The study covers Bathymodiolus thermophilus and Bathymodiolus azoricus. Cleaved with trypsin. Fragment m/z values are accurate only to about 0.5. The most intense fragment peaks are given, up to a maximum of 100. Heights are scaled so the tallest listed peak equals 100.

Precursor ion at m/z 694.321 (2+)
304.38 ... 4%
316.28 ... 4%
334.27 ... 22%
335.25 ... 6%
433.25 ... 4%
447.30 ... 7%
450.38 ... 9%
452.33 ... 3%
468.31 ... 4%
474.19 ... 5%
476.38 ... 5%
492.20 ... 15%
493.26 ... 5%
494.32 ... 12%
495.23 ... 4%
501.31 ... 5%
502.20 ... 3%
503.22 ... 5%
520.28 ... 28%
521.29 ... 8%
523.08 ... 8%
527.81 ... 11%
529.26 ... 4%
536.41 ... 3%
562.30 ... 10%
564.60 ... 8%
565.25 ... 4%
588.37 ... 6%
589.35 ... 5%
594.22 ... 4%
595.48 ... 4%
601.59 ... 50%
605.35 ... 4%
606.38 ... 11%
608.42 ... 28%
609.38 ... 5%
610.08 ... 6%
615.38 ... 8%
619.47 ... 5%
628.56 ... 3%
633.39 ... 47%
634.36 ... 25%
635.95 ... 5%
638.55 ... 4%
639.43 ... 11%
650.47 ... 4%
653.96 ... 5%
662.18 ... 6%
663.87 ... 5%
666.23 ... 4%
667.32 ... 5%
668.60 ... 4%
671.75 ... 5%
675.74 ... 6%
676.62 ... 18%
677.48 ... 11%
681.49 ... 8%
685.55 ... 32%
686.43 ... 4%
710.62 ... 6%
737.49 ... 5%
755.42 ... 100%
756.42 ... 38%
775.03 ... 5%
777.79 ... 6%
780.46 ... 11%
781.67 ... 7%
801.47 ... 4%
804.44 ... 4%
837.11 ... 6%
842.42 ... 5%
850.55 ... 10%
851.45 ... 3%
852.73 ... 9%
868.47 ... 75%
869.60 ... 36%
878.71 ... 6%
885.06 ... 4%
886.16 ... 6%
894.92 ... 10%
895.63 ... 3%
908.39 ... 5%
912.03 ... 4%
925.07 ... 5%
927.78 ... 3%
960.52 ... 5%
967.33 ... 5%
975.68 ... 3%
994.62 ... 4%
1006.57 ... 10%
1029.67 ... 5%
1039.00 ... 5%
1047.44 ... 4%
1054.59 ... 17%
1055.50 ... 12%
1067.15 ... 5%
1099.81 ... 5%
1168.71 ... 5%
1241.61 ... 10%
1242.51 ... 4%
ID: ADFWIFNEM(+15.99)AK
Match probability: 99%
Could also be: nothing close
Modifications: oxidation on M9
Theoretical neutral mass: 1386.6278 Da
Explained intensity: 62%
Stretches of unproven order: A1-D2, E8-A10
Peak assignments: y4+ 494.32, y5+ 608.42, y6+ 755.42, y7+ 868.47, y8+ 1054.59, y8++ 527.81, y9++ 601.59, b3+ 334.27, b4+ 520.28, b5+ 633.39, b6+ 780.46, b10+ 1241.61, y4-H2O+ 476.38, y6-H2O+ 737.49, y7-H2O+ 850.55, b3-H2O+ 316.28, b5-H2O+ 615.38, b8-NH3+ 1006.57, a4+ 492.20, a5+ 605.35, precursor-H2O++ 685.55, y4+ isotope 495.23, b4+ isotope 521.29, y5+ isotope 609.38, b5+ isotope 634.36, y6+ isotope 756.42, y7+ isotope 869.60, y8+ isotope 1055.50, b10+ isotope 1242.51